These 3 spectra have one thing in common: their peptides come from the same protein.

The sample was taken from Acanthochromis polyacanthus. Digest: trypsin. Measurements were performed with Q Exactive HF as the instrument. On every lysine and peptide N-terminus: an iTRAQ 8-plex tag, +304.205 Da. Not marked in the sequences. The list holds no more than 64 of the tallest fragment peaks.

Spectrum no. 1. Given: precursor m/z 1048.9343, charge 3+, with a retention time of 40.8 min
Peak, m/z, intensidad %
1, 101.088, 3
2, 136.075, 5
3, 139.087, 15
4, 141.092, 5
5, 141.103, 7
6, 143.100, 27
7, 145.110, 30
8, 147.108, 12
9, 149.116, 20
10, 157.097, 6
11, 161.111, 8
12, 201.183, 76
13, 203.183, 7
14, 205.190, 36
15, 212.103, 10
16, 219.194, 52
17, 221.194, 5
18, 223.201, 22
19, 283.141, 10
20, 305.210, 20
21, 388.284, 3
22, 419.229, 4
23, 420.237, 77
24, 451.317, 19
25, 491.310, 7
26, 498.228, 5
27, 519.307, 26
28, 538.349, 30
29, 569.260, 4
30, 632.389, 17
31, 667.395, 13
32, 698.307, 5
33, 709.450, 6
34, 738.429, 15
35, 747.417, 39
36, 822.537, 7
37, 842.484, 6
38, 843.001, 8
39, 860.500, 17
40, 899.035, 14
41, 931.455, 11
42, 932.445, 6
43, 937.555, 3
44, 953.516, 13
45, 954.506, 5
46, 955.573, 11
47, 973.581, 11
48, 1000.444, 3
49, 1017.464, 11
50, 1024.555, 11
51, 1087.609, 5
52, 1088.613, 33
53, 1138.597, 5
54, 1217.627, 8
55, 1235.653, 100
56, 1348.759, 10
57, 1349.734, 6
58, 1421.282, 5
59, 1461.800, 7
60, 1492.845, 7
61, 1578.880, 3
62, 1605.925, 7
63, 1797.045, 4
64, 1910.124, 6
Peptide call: DVLDLLDKYLIPNASQAESK [99%]
Fragment assignments:
136.075 immonium Y
212.103 PN internal
283.141 PNA internal
305.210 intact tag
420.237 b1
451.317 y1
491.310 a2
498.228 PNASQ internal
519.307 b2
538.349 y2
632.389 b3
667.395 y3
709.450 KYL internal
738.429 y4
747.417 b4
822.537 KYLI internal
842.484 b9++
860.500 b5
899.035 b10++
953.516 y6
955.573 b11++
973.581 b6
1024.555 y7
1088.613 b7
1138.597 y8
1217.627 y9-H2O
1235.653 y9
1461.800 y11
1797.045 b10
1910.124 b11

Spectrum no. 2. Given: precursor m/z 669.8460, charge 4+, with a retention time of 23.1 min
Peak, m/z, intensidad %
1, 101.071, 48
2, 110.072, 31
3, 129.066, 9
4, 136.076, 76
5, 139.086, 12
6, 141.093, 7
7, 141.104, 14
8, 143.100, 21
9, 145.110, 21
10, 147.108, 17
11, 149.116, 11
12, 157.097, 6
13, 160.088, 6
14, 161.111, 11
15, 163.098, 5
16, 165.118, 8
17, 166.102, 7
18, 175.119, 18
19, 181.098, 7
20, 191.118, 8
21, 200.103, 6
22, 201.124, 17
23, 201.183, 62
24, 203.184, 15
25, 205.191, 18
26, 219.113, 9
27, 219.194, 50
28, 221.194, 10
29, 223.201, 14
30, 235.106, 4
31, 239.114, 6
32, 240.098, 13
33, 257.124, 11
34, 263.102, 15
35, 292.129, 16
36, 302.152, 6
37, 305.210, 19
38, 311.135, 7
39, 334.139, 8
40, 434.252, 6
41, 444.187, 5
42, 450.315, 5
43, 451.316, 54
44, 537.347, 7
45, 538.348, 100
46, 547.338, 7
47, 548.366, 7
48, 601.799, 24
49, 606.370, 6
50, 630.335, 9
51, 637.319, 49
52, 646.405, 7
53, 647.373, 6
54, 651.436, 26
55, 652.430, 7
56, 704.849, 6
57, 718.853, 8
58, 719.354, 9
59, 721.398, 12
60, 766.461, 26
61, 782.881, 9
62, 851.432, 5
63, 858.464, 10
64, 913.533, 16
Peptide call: TTVDHSQEAYQQAFDISK [99%]
Fragment assignments:
101.071 immonium Q
110.072 immonium H
136.076 immonium Y
191.118 AF-CO internal
200.103 QA internal
201.124 TV internal
219.113 AF internal
235.106 AY internal
257.124 QQ internal
263.102 FD internal
292.129 YQ internal
305.210 intact tag
334.139 AFD internal
451.316 y1
538.348 y2
601.799 b8++
606.370 b3
637.319 b9++
651.436 y3
718.853 b10++
719.354 b10++ M+1
721.398 b4
766.461 y4
782.881 b11++
858.464 b5
913.533 y5

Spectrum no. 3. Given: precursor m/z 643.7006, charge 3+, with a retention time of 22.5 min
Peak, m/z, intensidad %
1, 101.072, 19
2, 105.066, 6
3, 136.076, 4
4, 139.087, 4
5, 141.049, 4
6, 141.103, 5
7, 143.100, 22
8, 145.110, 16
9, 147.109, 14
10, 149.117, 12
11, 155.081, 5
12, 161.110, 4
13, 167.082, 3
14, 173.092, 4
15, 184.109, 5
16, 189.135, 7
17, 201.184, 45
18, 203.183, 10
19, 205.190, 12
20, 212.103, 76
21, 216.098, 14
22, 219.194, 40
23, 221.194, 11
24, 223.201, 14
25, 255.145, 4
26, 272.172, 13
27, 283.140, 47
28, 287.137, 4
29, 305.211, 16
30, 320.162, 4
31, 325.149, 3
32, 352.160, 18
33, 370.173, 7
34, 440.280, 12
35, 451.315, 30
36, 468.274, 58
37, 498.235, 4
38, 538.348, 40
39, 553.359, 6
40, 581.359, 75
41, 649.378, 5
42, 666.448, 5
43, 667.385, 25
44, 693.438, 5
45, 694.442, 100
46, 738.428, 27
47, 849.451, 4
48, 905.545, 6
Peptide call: YLIPNASQAESK [99%]
Fragment assignments:
101.072 immonium Q
136.076 immonium Y
184.109 PN-CO internal
212.103 PN internal
216.098 SQ internal
283.140 PNA internal
305.211 intact tag
370.173 PNAS internal
440.280 a1
451.315 y1
468.274 b1
538.348 y2
553.359 a2
581.359 b2
649.378 y3-H2O
666.448 a3
667.385 y3
694.442 b3
738.428 y4
905.545 b5

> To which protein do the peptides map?
Tyrosine 3-monooxygenase/tryptophan 5-monooxygenase activation protein beta (A0A3Q1EX48).

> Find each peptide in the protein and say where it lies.
DVLDLLDKYLIPNASQAESK (96-115), YLIPNASQAESK (104-115), TTVDHSQEAYQQAFDISK (140-157).

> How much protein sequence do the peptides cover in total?
Sequence coverage is 16% (38 of 244 residues).